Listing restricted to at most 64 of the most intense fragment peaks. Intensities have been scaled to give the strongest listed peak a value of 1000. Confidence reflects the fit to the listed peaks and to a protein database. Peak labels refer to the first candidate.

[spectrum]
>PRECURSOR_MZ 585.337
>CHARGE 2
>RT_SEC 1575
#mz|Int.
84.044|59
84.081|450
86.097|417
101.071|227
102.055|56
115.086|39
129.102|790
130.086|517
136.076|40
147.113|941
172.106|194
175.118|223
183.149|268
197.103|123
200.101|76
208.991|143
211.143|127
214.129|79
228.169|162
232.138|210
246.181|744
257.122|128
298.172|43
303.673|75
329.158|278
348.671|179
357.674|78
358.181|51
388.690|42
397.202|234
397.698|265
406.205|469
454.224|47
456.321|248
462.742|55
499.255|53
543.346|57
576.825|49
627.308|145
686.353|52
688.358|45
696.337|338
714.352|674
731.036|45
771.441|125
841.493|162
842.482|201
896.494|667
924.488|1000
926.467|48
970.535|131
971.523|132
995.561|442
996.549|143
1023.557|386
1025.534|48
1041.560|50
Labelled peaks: y1 = 147.113, y2 = 246.181, y4 = 456.321, y5 = 543.346, b2 = 214.129, b3 = 329.158, b7 = 714.352, b8++ = 406.205, b9 = 924.488, b10 = 1023.557, y1-H2O = 129.102, y1-NH3 = 130.086, y2-H2O = 228.169, b2-NH3 = 197.103, b7-H2O = 696.337, b7-H2O++ = 348.671, b8-H2O++ = 397.202, a7 = 686.353, a9 = 896.494, a10 = 995.561, precursor-NH3++ = 576.825, PI-CO internal = 183.149, PI internal = 211.143, immonium Q-NH3 = 84.044, immonium K-NH3 = 84.081, immonium L/I = 86.097, immonium Q = 101.071
Top candidate: GRDGLQSPIVK
Confidence: almost certain
PTMs: none | Theoretical neutral mass: 1168.6564 Da | Neutral mass: 1168.659 Da | Order taken from the database: G1-R2, G4-Q6

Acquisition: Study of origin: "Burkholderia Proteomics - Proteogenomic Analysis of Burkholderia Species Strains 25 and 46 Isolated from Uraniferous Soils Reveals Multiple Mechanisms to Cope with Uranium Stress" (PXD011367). Sample from Burkholderia sp. H5.7(2011). Recorded for this sample: strain: SRS-46; genome: SAMN08567954; material: cells; treatment: uranyl nitrate; dose: 1000 µM uranium; time: 1 day; medium: 4 M medium with 0.04% yeast extract. Protein cleavage by trypsin. Instrument | Q Exactive.